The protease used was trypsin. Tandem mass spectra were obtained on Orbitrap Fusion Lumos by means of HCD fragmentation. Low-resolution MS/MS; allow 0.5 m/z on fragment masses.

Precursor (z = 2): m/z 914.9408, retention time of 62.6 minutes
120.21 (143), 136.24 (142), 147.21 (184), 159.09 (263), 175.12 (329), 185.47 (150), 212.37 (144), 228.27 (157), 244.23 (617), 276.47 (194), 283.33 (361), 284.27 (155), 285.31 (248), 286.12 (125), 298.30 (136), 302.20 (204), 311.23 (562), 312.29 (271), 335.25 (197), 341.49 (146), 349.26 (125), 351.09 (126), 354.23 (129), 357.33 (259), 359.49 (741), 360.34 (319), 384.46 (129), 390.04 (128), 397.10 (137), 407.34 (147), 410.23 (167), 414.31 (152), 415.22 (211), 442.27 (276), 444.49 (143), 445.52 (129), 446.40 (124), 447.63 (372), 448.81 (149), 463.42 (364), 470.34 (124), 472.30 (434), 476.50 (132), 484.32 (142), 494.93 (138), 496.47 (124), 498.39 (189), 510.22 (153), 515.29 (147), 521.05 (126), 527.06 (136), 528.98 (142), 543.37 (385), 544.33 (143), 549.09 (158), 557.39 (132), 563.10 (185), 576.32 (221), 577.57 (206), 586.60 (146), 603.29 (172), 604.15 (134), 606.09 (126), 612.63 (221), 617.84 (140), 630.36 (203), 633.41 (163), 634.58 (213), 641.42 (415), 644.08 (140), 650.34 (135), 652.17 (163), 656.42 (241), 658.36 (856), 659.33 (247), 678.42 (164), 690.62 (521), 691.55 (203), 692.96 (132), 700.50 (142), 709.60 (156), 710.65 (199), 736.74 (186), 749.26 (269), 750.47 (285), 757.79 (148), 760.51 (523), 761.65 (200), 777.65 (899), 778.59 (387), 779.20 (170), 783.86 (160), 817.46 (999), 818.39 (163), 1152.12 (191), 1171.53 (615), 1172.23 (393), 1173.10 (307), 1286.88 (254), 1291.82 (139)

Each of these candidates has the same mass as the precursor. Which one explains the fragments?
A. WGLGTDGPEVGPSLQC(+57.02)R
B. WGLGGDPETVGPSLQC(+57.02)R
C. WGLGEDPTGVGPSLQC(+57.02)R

The answer is C, WGLGEDPTGVGPSLQC(+57.02)R. The number of matched b and y ions is 13 for A, 11 for B and 16 for C.

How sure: very strong, 99%
What each peak is:
817.46  y7
658.36  b6
244.23  b2
1171.53  y11
760.51  y6
543.37  b5
463.42  y3
175.12  y1
357.33  b3
659.33  b6 13C
576.32  y4
630.36  a6
761.65  y6 13C
335.25  y2
818.39  y7 13C
414.31  b4
515.29  a5
586.60  y11^2
544.33  b5 13C
644.08  y12^2